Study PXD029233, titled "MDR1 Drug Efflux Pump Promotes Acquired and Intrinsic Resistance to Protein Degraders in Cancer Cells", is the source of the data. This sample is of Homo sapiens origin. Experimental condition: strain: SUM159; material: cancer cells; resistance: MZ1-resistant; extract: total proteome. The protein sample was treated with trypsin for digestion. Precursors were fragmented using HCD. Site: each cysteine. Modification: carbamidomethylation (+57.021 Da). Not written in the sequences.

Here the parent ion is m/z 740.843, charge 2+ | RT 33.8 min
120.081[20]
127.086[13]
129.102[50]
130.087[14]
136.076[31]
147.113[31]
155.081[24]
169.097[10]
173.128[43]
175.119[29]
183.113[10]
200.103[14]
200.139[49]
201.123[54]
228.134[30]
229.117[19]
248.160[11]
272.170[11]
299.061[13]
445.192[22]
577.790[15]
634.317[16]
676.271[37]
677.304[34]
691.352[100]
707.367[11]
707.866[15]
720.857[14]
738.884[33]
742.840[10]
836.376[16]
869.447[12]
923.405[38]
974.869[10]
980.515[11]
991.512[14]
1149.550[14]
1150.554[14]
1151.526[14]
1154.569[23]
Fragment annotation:
| m/z | ion |
|---|---|
| 147.113 | y1 +K |
| 634.317 | y6 |
| 836.376 | y8 +SD |
| 923.405 | y9 +S |
| 1151.526 | y11 +DI |
| 201.123 | b2 +SL |
| 445.192 | b4 +ED |
| 129.102 | y1-H2O |
| 130.087 | y1-NH3 |
| 200.139 | y2-H2O |
| 183.113 | b2-H2O |
| 173.128 | a2 |
Potential peptides:
* SLEDISSDSSNQAK, probability 99%
Mods: none
Monoisotopic mass: 1479.6689 Da
Explained intensity: 38%
Protein: Synaptotagmin-like protein 2 (SYTL2, Q9HCH5)
Position in protein: 511-524
Organism: Homo sapiens
Measured neutral mass: 1479.671 Da
Stretches of unproven order: S1-L2, S7-D8, S9-A13